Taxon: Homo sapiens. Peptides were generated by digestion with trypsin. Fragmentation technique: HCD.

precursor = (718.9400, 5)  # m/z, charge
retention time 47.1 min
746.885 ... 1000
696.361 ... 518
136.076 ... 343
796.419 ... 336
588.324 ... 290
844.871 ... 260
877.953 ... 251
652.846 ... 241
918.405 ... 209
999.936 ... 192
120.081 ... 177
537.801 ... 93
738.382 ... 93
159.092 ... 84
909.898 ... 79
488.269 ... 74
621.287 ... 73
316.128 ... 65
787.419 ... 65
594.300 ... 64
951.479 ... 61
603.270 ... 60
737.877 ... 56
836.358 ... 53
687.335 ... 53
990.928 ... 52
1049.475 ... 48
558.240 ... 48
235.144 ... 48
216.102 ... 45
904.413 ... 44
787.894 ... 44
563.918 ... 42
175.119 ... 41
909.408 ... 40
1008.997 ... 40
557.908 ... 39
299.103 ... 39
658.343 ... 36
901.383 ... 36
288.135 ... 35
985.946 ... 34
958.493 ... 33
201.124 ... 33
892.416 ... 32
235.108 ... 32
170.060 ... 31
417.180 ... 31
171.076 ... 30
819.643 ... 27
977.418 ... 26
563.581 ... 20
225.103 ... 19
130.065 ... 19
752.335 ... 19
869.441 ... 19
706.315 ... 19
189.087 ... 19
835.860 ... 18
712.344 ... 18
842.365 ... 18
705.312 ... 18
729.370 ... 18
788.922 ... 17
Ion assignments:
ion	m/z
y1 +R	175.12
y5	621.29
y8++ +VRV	488.27
y9++ +V	537.80
y10++ +T	588.32
y11++ +E	652.85
y12++ +S	696.36
y13++ +T	746.89
y14++ +V	796.42
y15++ +Y	877.95
y16++ +F	951.48
y17++ +D	1009.00
b2 +WE	316.13
b3 +T	417.18
b14++	844.87
b14+++	563.58
b15++ +F	918.41
b16++ +Y	999.94
b17++ +V	1049.48
y5-H2O	603.27
y8-NH3	958.49
y13-H2O++	737.88
y14-H2O++	787.42
y15-NH3++	869.44
b14-H2O++	835.86
b14-NH3++	836.36
b15-H2O++	909.41
b15-NH3++	909.90
b16-H2O++	990.93
a2	288.14
TS-H2O internal	171.08
TS internal	189.09
VT internal	201.12
SF internal	235.11
Imm-F	120.08
Imm-Y	136.08
Imm-W	159.09
b14+++ isotope	563.92
y13-H2O++ isotope	738.38
Peptide call: WETSFNHKGTQEQDFYVTSETVVRVPMMSR as its M+1 isotope (prob. 0.90)
Chemical formula: C157H237N43O50S2; Theoretical neutral mass: 3588.6766 Da; Share of listed intensity explained: 87%; Protein: Plasma serine protease inhibitor (SERPINA5, P05154); Taxon: Homo sapiens; Precursor neutral mass: 3589.664 Da (M+1 peak); Residues whose order the peaks leave open: W1-E2, S4-Q13, V23-V25, P26-S29